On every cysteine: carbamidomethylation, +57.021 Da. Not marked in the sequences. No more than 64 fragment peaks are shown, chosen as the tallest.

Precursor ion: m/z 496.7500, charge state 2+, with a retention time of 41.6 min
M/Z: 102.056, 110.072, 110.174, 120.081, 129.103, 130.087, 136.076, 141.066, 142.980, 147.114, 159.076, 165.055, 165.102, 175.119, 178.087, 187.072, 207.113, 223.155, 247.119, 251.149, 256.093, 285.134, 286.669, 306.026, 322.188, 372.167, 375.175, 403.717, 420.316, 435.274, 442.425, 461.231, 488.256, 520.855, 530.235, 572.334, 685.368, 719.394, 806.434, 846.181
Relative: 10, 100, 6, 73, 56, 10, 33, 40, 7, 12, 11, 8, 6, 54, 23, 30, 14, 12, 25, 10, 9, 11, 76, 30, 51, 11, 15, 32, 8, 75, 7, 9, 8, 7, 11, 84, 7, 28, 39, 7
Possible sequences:
- ADSFHIFR: very strong
PTMs: none
Calculated mass: 991.4876 Da
Precursor error: -2.1 ppm
Matched intensity: 67%
Bonds covered: 7 of 7
Stretches of unproven order: none
Fragment matches: imm(H) (110.072) | imm(F) (120.081) | a2 (159.076) | y1 (175.119) | b2 (187.072) | int(HI-CO) (223.155) | int(HI) (251.149) | b3-H2O (256.093) | int(FH) (285.134) | y4(2+) (286.669) | y2 (322.188) | int(SFH) (372.167) | y6(2+) (403.717) | y3 (435.274) | y7(2+) (461.231) | y4 (572.334) | y5 (719.394) | y6 (806.434)

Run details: The sample material stems from Homo sapiens. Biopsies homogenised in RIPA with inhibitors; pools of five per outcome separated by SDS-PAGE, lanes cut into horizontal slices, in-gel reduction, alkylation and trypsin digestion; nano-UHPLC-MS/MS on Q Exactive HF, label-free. Sample conditions: run type: fraction series; material: kidney cortex biopsy, pooled; fraction: gel slice 04. The enzyme used for digestion was trypsin. MS/MS acquired on Q Exactive HF.